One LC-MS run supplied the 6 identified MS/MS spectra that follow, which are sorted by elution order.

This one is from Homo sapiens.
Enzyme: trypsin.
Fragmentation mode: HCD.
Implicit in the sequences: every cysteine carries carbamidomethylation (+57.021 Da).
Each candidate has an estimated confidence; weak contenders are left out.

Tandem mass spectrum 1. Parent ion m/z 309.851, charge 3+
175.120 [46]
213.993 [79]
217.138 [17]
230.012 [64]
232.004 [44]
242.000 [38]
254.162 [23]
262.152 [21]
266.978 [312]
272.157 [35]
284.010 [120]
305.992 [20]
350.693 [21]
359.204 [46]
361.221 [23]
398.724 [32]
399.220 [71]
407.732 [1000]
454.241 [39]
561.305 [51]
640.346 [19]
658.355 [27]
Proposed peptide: LPRAEVSR
Certainty: 99%
Next best: none
Calculated mass: 926.5298 Da; From protein: Leucine carboxyl methyltransferase 1 (LCMT1, Q9UIC8)
Annotation:
175.120 [46] <y1>
213.993 [79] <?>
217.138 [17] <?>
230.012 [64] <?>
232.004 [44] <?>
242.000 [38] <?>
254.162 [23] <int(PR)>
262.152 [21] <y2>
266.978 [312] <?>
272.157 [35] <y7+++>
284.010 [120] <?>
305.992 [20] <?>
350.693 [21] <y6-NH3++>
359.204 [46] <y6++>
361.221 [23] <y3>
398.724 [32] <y7-H2O++>
399.220 [71] <y7-NH3++>
407.732 [1000] <y7++>
454.241 [39] <int(PRAE)>
561.305 [51] <y5>
640.346 [19] <int(PRAEVS)>
658.355 [27] <?>

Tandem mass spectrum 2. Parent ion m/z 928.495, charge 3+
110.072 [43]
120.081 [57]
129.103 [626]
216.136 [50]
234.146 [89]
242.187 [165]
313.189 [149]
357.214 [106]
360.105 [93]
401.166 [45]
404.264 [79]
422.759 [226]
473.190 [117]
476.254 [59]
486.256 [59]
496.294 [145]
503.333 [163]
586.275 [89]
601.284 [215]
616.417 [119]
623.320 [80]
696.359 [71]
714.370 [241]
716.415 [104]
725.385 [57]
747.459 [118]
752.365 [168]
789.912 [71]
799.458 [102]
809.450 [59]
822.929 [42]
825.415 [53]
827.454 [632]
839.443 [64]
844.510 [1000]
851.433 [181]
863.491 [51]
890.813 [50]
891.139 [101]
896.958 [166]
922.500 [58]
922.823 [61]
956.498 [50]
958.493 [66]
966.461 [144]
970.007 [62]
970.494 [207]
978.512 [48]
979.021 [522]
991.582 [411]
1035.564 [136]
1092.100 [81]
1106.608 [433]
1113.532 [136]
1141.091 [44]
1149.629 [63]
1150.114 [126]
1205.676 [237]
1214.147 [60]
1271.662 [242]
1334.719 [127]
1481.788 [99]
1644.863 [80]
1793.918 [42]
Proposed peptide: LKDEDLLPSKYFEVDFPMIVTRK
Certainty: 99%
Next best: none
Calculated mass: 2782.4615 Da; From protein: Leucine carboxyl methyltransferase 1 (LCMT1, Q9UIC8)
Annotation:
110.072 [43] <?>
120.081 [57] <imm F>
129.103 [626] <y1-H2O>
216.136 [50] <int(SK)>
234.146 [89] <?>
242.187 [165] <b2>
313.189 [149] <int(PSK)>
357.214 [106] <b3>
360.105 [93] <int(DED)>
401.166 [45] <?>
404.264 [79] <y3>
422.759 [226] <y7++>
473.190 [117] <int(DEDL)>
476.254 [59] <int(PSKY)>
486.256 [59] <b4>
496.294 [145] <y8++>
503.333 [163] <y4>
586.275 [89] <?>
601.284 [215] <b5>
616.417 [119] <y5>
623.320 [80] <int(PSKYF)>
696.359 [71] <b6-H2O>
714.370 [241] <b6>
716.415 [104] <?>
725.385 [57] <b12++>
747.459 [118] <y6>
752.365 [168] <int(PSKYFE)>
789.912 [71] <b13++>
799.458 [102] <a7>
809.450 [59] <b7-H2O>
822.929 [42] <y13++>
825.415 [53] <?>
827.454 [632] <b7>
839.443 [64] <b14++>
844.510 [1000] <y7>
851.433 [181] <?>
863.491 [51] <?>
890.813 [50] <?>
891.139 [101] <?>
896.958 [166] <b15++>
922.500 [58] <p-H2O+++>
922.823 [61] <p-NH3+++>
956.498 [50] <?>
958.493 [66] <?>
966.461 [144] <?>
970.007 [62] <y16-H2O++>
970.494 [207] <b16++>
978.512 [48] <?>
979.021 [522] <y16++>
991.582 [411] <y8>
1035.564 [136] <y17++>
1092.100 [81] <y18++>
1106.608 [433] <y9>
1113.532 [136] <?>
1141.091 [44] <b19++>
1149.629 [63] <y19++>
1150.114 [126] <?>
1205.676 [237] <y10>
1214.147 [60] <y20++>
1271.662 [242] <y21++>
1334.719 [127] <y11>
1481.788 [99] <y12>
1644.863 [80] <y13>
1793.918 [42] <?>

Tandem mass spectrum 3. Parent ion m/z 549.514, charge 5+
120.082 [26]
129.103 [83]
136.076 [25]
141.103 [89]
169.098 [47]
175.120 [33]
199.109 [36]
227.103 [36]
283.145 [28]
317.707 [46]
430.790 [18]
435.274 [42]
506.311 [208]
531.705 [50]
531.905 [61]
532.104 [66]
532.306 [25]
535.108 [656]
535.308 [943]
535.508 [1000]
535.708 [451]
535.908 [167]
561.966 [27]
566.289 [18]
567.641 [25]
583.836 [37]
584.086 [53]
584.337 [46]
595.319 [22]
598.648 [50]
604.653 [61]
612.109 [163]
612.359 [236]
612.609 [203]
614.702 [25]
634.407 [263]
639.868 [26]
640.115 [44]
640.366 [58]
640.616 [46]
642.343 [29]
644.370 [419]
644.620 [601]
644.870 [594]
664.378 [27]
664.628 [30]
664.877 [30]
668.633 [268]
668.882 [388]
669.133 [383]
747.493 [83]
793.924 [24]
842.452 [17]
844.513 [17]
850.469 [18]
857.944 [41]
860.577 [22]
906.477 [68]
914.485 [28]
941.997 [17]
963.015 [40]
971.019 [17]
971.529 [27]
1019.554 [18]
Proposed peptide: APEINRGYFARVHGVSQLIKAFLR as its M+1 isotope
Certainty: 90%
Next best: none
Calculated mass: 2741.5242 Da; From protein: Leucine carboxyl methyltransferase 1 (LCMT1, Q9UIC8)
Annotation:
120.082 [26] <imm F>
129.103 [83] <?>
136.076 [25] <imm Y>
141.103 [89] <a2>
169.098 [47] <b2>
175.120 [33] <y1>
199.109 [36] <?>
227.103 [36] <?>
283.145 [28] <?>
317.707 [46] <y5++>
430.790 [18] <y7++>
435.274 [42] <y3>
506.311 [208] <y4>
531.705 [50] <?>
531.905 [61] <?>
532.104 [66] <?>
532.306 [25] <?>
535.108 [656] <y23^5>
535.308 [943] <y23^5 13C>
535.508 [1000] <y23^5 13C2>
535.708 [451] <y23^5 13C3>
535.908 [167] <?>
561.966 [27] <?>
566.289 [18] <?>
567.641 [25] <?>
583.836 [37] <?>
584.086 [53] <?>
584.337 [46] <?>
595.319 [22] <?>
598.648 [50] <?>
604.653 [61] <?>
612.109 [163] <?>
612.359 [236] <?>
612.609 [203] <?>
614.702 [25] <y16+++>
634.407 [263] <y5>
639.868 [26] <?>
640.115 [44] <?>
640.366 [58] <?>
640.616 [46] <?>
642.343 [29] <?>
644.370 [419] <?>
644.620 [601] <?>
644.870 [594] <?>
664.378 [27] <?>
664.628 [30] <?>
664.877 [30] <?>
668.633 [268] <?>
668.882 [388] <?>
669.133 [383] <?>
747.493 [83] <y6>
793.924 [24] <?>
842.452 [17] <?>
844.513 [17] <?>
850.469 [18] <?>
857.944 [41] <?>
860.577 [22] <y7>
906.477 [68] <?>
914.485 [28] <?>
941.997 [17] <b17++>
963.015 [40] <?>
971.019 [17] <?>
971.529 [27] <?>
1019.554 [18] <?>

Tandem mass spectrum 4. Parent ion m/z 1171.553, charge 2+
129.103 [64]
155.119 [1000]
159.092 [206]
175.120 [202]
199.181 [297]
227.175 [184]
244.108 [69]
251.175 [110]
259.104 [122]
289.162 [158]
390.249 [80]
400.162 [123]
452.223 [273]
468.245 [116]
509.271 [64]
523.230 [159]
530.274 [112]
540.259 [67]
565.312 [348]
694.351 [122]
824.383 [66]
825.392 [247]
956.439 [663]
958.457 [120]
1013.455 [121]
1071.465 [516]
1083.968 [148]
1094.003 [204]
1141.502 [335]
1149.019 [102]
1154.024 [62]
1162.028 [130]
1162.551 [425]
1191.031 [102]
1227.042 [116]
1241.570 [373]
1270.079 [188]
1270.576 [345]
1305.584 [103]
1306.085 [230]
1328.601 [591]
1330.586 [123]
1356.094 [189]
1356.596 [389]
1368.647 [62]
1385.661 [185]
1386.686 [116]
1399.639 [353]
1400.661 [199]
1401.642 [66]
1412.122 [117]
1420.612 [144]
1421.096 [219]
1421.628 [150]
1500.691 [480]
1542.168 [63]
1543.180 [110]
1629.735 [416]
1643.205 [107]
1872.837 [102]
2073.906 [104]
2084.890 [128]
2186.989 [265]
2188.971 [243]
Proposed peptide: [Acetyl]-LLSNGWETASAVDMMELYNR
Certainty: 90%
Next best: none
Calculated mass: 2341.0719 Da; From protein: Leucine carboxyl methyltransferase 1 (LCMT1, Q9UIC8)
Annotation:
129.103 [64] <?>
155.119 [1000] <?>
159.092 [206] <imm W>
175.120 [202] <y1>
199.181 [297] <?>
227.175 [184] <?>
244.108 [69] <int(GW)>
251.175 [110] <b2-H2O>
259.104 [122] <int(SNG)>
289.162 [158] <y2>
390.249 [80] <?>
400.162 [123] <?>
452.223 [273] <y3>
468.245 [116] <?>
509.271 [64] <b5-H2O>
523.230 [159] <?>
530.274 [112] <?>
540.259 [67] <?>
565.312 [348] <y4>
694.351 [122] <y5>
824.383 [66] <?>
825.392 [247] <y6>
956.439 [663] <y7>
958.457 [120] <?>
1013.455 [121] <?>
1071.465 [516] <y8>
1083.968 [148] <?>
1094.003 [204] <y19++>
1141.502 [335] <?>
1149.019 [102] <?>
1154.024 [62] <?>
1162.028 [130] <?>
1162.551 [425] <p-H2O++>
1191.031 [102] <?>
1227.042 [116] <?>
1241.570 [373] <y10>
1270.079 [188] <?>
1270.576 [345] <?>
1305.584 [103] <?>
1306.085 [230] <?>
1328.601 [591] <y11>
1330.586 [123] <?>
1356.094 [189] <?>
1356.596 [389] <?>
1368.647 [62] <b13-H2O>
1385.661 [185] <?>
1386.686 [116] <?>
1399.639 [353] <y12>
1400.661 [199] <?>
1401.642 [66] <?>
1412.122 [117] <?>
1420.612 [144] <?>
1421.096 [219] <?>
1421.628 [150] <?>
1500.691 [480] <y13>
1542.168 [63] <?>
1543.180 [110] <?>
1629.735 [416] <y14>
1643.205 [107] <?>
1872.837 [102] <y16>
2073.906 [104] <y18>
2084.890 [128] <?>
2186.989 [265] <y19>
2188.971 [243] <?>

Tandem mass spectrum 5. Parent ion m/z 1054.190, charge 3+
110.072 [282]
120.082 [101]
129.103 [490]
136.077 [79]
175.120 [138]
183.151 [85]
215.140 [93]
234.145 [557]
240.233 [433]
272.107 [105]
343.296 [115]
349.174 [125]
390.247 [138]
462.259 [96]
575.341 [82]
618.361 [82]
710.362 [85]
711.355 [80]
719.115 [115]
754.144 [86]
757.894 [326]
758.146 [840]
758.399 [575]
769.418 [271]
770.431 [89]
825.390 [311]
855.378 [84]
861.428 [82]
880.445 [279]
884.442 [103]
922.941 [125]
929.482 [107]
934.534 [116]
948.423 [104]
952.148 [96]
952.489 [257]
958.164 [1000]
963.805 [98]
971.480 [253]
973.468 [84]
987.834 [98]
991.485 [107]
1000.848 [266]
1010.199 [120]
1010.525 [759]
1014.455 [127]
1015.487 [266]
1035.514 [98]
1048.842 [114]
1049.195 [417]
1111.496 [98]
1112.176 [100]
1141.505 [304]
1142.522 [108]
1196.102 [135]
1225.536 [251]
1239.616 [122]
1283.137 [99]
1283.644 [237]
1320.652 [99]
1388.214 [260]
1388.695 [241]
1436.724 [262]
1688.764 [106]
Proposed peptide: CKPPLSSPILELHSEDTLQMDGHILDSK
Certainty: 90%
Next best: none
Calculated mass: 3159.5580 Da; From protein: Leucine carboxyl methyltransferase 1 (LCMT1, Q9UIC8)
Annotation:
110.072 [282] <imm H>
120.082 [101] <?>
129.103 [490] <y1-H2O>
136.077 [79] <?>
175.120 [138] <?>
183.151 [85] <?>
215.140 [93] <?>
234.145 [557] <y2>
240.233 [433] <?>
272.107 [105] <b2-NH3>
343.296 [115] <?>
349.174 [125] <y3>
390.247 [138] <?>
462.259 [96] <y4>
575.341 [82] <y5>
618.361 [82] <?>
710.362 [85] <?>
711.355 [80] <?>
719.115 [115] <?>
754.144 [86] <?>
757.894 [326] <?>
758.146 [840] <?>
758.399 [575] <?>
769.418 [271] <y7>
770.431 [89] <?>
825.390 [311] <?>
855.378 [84] <?>
861.428 [82] <?>
880.445 [279] <?>
884.442 [103] <y8>
922.941 [125] <?>
929.482 [107] <?>
934.534 [116] <?>
948.423 [104] <?>
952.148 [96] <?>
952.489 [257] <?>
958.164 [1000] <?>
963.805 [98] <?>
971.480 [253] <?>
973.468 [84] <?>
987.834 [98] <?>
991.485 [107] <?>
1000.848 [266] <y27+++>
1010.199 [120] <?>
1010.525 [759] <?>
1014.455 [127] <?>
1015.487 [266] <y9>
1035.514 [98] <?>
1048.842 [114] <?>
1049.195 [417] <?>
1111.496 [98] <?>
1112.176 [100] <?>
1141.505 [304] <?>
1142.522 [108] <?>
1196.102 [135] <y21++>
1225.536 [251] <?>
1239.616 [122] <y22++>
1283.137 [99] <y23++>
1283.644 [237] <y23++ 13C>
1320.652 [99] <?>
1388.214 [260] <y25++>
1388.695 [241] <?>
1436.724 [262] <y26++>
1688.764 [106] <y15>

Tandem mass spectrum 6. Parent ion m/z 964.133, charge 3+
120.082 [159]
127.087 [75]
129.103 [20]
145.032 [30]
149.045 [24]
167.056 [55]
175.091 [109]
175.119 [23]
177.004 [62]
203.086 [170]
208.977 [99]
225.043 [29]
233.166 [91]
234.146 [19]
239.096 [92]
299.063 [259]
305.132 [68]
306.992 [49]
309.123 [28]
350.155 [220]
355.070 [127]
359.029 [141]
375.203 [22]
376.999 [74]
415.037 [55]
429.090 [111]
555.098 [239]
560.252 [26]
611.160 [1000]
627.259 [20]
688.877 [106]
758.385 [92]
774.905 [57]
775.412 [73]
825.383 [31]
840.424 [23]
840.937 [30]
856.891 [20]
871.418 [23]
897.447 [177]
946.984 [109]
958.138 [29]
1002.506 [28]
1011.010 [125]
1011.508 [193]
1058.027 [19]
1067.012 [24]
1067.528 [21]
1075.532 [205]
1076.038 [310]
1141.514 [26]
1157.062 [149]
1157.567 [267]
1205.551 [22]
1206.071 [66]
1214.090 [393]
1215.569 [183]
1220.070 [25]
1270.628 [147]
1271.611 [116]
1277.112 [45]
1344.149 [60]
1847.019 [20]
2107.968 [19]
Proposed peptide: AMFINYEQVNMGDRFGQIMIENLR as its M+1 isotope
Certainty: 90%
Next best: none
Calculated mass: 2888.3772 Da; From protein: Leucine carboxyl methyltransferase 1 (LCMT1, Q9UIC8)
Annotation:
120.082 [159] <imm F>
127.087 [75] <?>
129.103 [20] <?>
145.032 [30] <?>
149.045 [24] <?>
167.056 [55] <?>
175.091 [109] <a2>
175.119 [23] <y1>
177.004 [62] <?>
203.086 [170] <b2>
208.977 [99] <?>
225.043 [29] <?>
233.166 [91] <?>
234.146 [19] <?>
239.096 [92] <?>
299.063 [259] <?>
305.132 [68] <?>
306.992 [49] <?>
309.123 [28] <?>
350.155 [220] <b3>
355.070 [127] <?>
359.029 [141] <?>
375.203 [22] <int(FIN)>
376.999 [74] <?>
415.037 [55] <?>
429.090 [111] <?>
555.098 [239] <?>
560.252 [26] <b5-NH3>
611.160 [1000] <?>
627.259 [20] <?>
688.877 [106] <y11++>
758.385 [92] <y6-NH3>
774.905 [57] <y13++>
775.412 [73] <y6>
825.383 [31] <?>
840.424 [23] <y14++>
840.937 [30] <?>
856.891 [20] <?>
871.418 [23] <?>
897.447 [177] <y15++>
946.984 [109] <y16++>
958.138 [29] <?>
1002.506 [28] <y17-NH3++>
1011.010 [125] <y17++>
1011.508 [193] <y17++ 13C>
1058.027 [19] <?>
1067.012 [24] <y18-NH3++>
1067.528 [21] <?>
1075.532 [205] <y18++>
1076.038 [310] <y18++ 13C>
1141.514 [26] <?>
1157.062 [149] <y19++>
1157.567 [267] <y19++ 13C>
1205.551 [22] <?>
1206.071 [66] <?>
1214.090 [393] <y20++>
1215.569 [183] <?>
1220.070 [25] <?>
1270.628 [147] <y21++>
1271.611 [116] <?>
1277.112 [45] <?>
1344.149 [60] <?>
1847.019 [20] <?>
2107.968 [19] <?>